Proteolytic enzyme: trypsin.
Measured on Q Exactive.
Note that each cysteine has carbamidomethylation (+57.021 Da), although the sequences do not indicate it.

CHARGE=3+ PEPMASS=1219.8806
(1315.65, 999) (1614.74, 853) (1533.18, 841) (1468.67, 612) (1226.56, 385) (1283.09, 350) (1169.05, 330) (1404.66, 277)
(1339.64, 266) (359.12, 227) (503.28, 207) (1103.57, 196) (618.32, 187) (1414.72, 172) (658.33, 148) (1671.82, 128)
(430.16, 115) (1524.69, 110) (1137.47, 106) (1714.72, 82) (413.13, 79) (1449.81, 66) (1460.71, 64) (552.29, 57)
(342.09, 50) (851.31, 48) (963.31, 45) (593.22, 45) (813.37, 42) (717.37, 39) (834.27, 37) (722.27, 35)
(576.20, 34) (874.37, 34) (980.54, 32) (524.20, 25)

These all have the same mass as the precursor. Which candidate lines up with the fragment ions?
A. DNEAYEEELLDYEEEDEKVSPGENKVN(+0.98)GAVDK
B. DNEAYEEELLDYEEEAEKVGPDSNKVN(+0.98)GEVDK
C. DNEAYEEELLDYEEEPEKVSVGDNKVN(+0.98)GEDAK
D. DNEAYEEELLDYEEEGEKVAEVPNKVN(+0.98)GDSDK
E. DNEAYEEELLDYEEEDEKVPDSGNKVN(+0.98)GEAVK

Answer: E

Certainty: 98%
Peaks accounted for:
503.28 → y5
618.32 → y6
717.37 → y7
1103.57 → y11
552.29 → y11++
1315.65 → y13
658.33 → y13++
1414.72 → y14
1169.05 → y21++
1226.56 → y22++
1283.09 → y23++
1339.64 → y24++
1468.67 → y26++
1533.18 → y27++
1614.74 → y28++
359.12 → b3
430.16 → b4
593.22 → b5
722.27 → b6
851.31 → b7
1524.69 → y27-NH3++
342.09 → b3-NH3
413.13 → b4-NH3
576.20 → b5-NH3
834.27 → b7-NH3
963.31 → b8-NH3